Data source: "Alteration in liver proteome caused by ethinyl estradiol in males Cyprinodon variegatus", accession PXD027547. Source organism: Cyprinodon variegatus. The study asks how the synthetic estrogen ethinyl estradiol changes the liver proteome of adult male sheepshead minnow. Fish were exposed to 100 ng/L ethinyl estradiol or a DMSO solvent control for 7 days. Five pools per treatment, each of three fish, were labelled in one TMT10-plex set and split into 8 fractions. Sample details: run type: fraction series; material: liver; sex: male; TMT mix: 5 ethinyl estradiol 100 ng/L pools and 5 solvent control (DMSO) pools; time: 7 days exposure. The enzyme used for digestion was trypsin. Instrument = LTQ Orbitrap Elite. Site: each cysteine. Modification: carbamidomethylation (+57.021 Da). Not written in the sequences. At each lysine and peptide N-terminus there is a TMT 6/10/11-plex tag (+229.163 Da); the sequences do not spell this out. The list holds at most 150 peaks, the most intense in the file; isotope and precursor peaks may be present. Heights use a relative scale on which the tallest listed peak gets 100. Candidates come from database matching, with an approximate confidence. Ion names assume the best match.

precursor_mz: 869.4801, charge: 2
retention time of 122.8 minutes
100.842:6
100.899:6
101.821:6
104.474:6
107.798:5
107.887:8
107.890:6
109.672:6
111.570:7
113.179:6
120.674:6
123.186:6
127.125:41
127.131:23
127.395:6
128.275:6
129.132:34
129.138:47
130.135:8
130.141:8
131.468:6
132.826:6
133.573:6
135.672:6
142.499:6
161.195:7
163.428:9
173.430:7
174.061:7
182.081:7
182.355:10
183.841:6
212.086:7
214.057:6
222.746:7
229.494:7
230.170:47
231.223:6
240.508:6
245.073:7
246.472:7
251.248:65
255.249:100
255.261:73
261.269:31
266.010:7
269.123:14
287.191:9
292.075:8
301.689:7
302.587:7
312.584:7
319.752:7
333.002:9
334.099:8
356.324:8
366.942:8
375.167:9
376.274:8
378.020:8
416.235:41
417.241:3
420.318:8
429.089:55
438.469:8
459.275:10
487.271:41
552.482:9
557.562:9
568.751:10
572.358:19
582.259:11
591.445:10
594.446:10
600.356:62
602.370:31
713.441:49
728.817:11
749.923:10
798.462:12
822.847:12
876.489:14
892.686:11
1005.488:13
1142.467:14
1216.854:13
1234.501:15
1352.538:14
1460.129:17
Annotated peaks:
127.13,reporter ion
127.13,reporter ion
129.13,reporter ion
129.14,reporter ion
130.14,reporter ion
130.14,reporter ion
230.17,intact tag
287.19,b_1
376.27,y_1
416.24,b_2
417.24,b_2 M+1
459.28,a_3
487.27,b_3
572.36,a_4
600.36,b_4
602.37,y_3
713.44,b_5
876.49,b_6
Match: GEALIYMEPEK - 99%
PTMs: only the fixed ones | Calculated monoisotopic mass: 1736.9425 Da | Error: +1.8 ppm | Share of listed intensity explained: 36% | Bond coverage: 8 of 10 | Source protein: Leucine--tRNA ligase, cytoplasmic (A0A3Q2D199) | Residues: 508-518 | Neutral mass: 1736.946 Da | Residues the ladder does not order: M7-E8, P9-E10